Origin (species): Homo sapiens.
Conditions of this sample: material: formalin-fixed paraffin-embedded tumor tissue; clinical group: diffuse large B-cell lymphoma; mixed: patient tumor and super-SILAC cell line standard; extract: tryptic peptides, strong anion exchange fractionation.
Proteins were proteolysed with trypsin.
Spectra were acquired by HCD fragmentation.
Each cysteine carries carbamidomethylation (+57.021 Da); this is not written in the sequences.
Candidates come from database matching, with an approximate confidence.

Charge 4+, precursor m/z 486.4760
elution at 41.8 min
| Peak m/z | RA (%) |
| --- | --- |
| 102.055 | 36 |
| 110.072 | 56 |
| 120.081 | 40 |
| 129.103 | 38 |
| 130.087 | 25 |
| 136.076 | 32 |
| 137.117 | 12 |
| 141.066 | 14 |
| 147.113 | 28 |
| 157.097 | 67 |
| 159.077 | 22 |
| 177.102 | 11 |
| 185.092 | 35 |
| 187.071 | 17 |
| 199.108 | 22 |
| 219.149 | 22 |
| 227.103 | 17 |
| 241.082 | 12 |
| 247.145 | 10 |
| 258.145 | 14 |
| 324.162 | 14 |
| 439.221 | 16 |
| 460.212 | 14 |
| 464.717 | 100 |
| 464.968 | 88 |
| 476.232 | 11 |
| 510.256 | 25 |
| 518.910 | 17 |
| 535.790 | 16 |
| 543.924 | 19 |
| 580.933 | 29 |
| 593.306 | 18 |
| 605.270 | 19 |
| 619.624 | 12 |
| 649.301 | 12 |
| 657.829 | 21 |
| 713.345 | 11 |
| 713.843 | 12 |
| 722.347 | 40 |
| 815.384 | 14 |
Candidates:
1. SPEGEQ[Deamidated]EDRPGLHAYEK [0.99]
Chemical formula: C82H123N23O32 | Mass error: +2.3 ppm | Backbone bonds with an ion: 11 of 16 | Protein match: Lymphocyte-specific protein 1 (LSP1, P33241) | Protein's organism: Homo sapiens | Order not shown by the fragments: G4-E5, R9-L12, Y15-E16
Fragment matches: 147.113 -> y1, 439.221 -> y3, 510.256 -> y4, 324.162 -> y5++, 535.790 -> y9++, 593.306 -> y10++, 657.829 -> y11++, 722.347 -> y12++, 815.384 -> y14++, 543.924 -> y14+++, 464.717 -> y16++++, 185.092 -> b2, 129.103 -> y1-H2O, 130.087 -> y1-NH3, 258.145 -> y2-H2O, 713.345 -> y12-H2O++, 713.843 -> y12-NH3++, 157.097 -> a2, 159.077 -> int. EG-CO, 187.071 -> int. EG, 199.108 -> int. PE-CO, 227.103 -> int. PE, 102.055 -> imm E, 110.072 -> imm H, 136.076 -> imm Y, 464.968 -> y16++++ iso1